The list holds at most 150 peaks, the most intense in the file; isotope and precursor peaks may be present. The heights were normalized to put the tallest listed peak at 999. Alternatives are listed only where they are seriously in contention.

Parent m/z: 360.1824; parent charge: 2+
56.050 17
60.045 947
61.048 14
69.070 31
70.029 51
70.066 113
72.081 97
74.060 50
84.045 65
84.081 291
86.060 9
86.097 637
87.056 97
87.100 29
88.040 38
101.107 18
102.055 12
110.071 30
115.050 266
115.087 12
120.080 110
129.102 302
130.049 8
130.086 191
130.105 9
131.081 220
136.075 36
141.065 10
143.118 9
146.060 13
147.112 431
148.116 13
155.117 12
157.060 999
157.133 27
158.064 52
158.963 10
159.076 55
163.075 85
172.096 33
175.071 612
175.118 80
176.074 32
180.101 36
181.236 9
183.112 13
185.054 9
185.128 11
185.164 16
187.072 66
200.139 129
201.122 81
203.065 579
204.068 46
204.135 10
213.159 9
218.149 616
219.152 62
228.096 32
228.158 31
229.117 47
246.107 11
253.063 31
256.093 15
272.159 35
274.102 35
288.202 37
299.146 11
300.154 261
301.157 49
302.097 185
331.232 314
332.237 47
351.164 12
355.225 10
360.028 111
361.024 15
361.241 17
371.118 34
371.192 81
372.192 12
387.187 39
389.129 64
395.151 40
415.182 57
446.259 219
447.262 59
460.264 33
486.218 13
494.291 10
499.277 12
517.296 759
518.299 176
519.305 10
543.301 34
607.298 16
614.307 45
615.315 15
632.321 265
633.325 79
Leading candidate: SDADIAK
P(correct): 0.99
PTMs: none; Formula: C29H50N8O13; Calculated mass: 718.3497 Da; Error: +0.7 ppm; Share of listed intensity explained: 72%; Protein: Phosphoglycerate mutase 1 (GPM1, P00950); Protein positions: 197-203; Cleavage: one end was not made by the enzyme
What each peak is: a1 at 60.045, a1+i at 61.048, immonium K-17 at 84.081, immonium L/I at 86.097, immonium L/I+i at 87.100, immonium D at 88.040, immonium K at 101.107, y1-18 at 129.102, y1-17 at 130.086, y1-18+i at 130.105, y1 at 147.112, y1+i at 148.116, internal IA-28 at 157.133, internal DA-28 at 159.076, a2 at 175.071, a2+i at 176.074, b2-18 at 185.054, internal IA at 185.128, internal DA at 187.072, y2-18 at 200.139, y2-17 at 201.122, b2 at 203.065, b2+i at 204.068, y2 at 218.149, y2+i at 219.152, internal DI at 229.117, a3 at 246.107, b3-18 at 256.093, b3 at 274.102, internal ADI at 300.154, internal ADI+i at 301.157, internal DAD at 302.097, y3 at 331.232, y3+i at 332.237, b4-18 at 371.118, internal ADIA at 371.192, internal ADIA+i at 372.192, b4 at 389.129, internal DADI at 415.182, y4 at 446.259, y4+i at 447.262, y5 at 517.296, y5+i at 518.299, y5+2i at 519.305, y6-18 at 614.307, y6-18+i at 615.315, y6 at 632.321, y6+i at 633.325

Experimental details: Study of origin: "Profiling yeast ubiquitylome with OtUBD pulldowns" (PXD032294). Species sampled: Saccharomyces cerevisiae. Recorded for this sample: material: whole cell lysate, affinity pulldown eluate; medium: YPD; time: mid-exponential phase. Digestion of the proteins employed trypsin. The experiment used Q Exactive as its mass spectrometer.